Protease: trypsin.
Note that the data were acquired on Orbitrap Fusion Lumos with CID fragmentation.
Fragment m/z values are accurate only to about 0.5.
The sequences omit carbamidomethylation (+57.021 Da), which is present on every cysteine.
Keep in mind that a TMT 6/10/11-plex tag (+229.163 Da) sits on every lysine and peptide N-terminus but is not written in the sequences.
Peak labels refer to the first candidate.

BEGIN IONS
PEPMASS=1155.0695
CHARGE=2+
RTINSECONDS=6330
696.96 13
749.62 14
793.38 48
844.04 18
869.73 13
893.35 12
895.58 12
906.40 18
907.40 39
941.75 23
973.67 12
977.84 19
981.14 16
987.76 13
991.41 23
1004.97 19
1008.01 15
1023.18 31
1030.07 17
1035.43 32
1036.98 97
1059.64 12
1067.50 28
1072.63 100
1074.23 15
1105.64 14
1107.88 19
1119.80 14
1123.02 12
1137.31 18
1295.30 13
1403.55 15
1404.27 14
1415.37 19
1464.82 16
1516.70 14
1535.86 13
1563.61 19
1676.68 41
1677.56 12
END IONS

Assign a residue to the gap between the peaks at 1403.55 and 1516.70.
Peak-to-peak difference 113.15; matches leucine or isoleucine (L/I), residue mass 113.08.

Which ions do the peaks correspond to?
793.38 is b5, 906.40 is b6, 907.40 is b14++, 1035.43 is b7, 1036.98 is b16++, 1072.63 is b17++, 1074.23 is y9, 1403.55 is y12, 1464.82 is b11, 1516.70 is y13, 1563.61 is b12, 1676.68 is b13, 1677.56 is b13 isotope

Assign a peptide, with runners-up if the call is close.
  SLFTDLEAENDVLHCVAF	confident

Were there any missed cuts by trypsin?
The peptide contains none.

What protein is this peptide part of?
Alpha-2-macroglobulin (A2M, P01023), residues 72 to 89.

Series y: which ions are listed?
y9, y12 and y13.

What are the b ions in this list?
b5, b6, b7, b11, b12, b13, b14, b16 and b17.